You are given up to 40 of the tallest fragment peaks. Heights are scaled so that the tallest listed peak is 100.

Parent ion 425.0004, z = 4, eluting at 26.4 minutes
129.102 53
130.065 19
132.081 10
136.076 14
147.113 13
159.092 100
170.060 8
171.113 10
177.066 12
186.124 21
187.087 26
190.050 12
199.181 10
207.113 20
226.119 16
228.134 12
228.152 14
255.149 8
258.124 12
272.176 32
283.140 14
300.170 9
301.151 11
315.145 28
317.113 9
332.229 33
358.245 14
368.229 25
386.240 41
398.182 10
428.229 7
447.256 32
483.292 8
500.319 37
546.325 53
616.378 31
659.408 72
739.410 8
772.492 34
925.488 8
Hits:
#1 KIGSPQGAWIIVDGKK | 0.99
Molecular formula: C78H129N21O21 | Monoisotopic mass: 1695.9672 Da | Explained intensity: 72% | Cleavages seen: 9 of 15 | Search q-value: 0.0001 | Protein's organism: Coprothermobacter proteolyticus | Residues the ladder does not order: K1-S4, Q6-A8, G14-K15
Matched peaks: 159.092 imm. W; 659.408 y6; 546.325 y5; 129.102 y1-H2O; 386.240 b4; 772.492 y7; 332.229 y3; 447.256 y4; 272.176 internal-WI-CO; 315.145 internal-GAW; 368.229 b4-H2O; 186.124 internal-GK; 226.119 internal-PQ; 358.245 a4; 283.140 internal-PQG; 147.113 y1; 258.124 internal-AW; 301.151 internal-DGK; 171.113 internal-IG; 300.170 internal-WI; 483.292 b5; 739.410 b8; 925.488 b9; 428.229 internal-GAWI

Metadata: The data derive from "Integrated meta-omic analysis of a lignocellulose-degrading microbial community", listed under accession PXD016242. The sample: organism: SEM1b microbial consortium (Ruminiclostridium thermocellum, Coprothermobacter proteolyticus, Methanothermobacter thermautotrophicus and others); material: cells from culture; medium: spruce cellulose medium; time: 23 h. Proteins were subjected to digestion with trypsin. The mass spectrometer used was Q Exactive, with HCD as the fragmentation method.